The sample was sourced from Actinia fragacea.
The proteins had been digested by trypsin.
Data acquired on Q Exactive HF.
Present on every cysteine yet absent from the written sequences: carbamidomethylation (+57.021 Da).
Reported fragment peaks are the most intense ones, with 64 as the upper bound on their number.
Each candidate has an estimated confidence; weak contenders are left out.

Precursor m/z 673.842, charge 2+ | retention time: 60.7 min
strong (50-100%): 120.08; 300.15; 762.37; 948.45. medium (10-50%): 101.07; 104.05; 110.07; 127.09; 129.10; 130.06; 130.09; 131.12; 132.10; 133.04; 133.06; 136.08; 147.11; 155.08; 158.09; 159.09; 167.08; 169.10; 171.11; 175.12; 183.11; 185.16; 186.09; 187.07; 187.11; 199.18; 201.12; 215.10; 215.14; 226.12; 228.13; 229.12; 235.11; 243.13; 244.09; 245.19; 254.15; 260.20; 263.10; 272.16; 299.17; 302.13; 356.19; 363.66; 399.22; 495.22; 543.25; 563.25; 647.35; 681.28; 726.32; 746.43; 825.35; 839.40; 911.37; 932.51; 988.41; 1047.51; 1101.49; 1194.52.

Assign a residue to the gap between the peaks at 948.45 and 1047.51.
It works out to 99.06, which fits valine (V) (residue mass 99.07).

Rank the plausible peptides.
ADIVWDGSGWIK
Chance of being right: 99%

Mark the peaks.
948.45  y8
300.15  b3
762.37  y7
159.09  W immonium
129.10  y1-H2O
647.35  y6
147.11  y1
1047.51  y9
260.20  y2
130.09  y1-NH3
187.07  b2
399.22  b4
272.16  a3

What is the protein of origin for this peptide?
Aminopeptidase (LOC116295370, A0A6P8I2F1, Actinia tenebrosa), residues 594 to 605.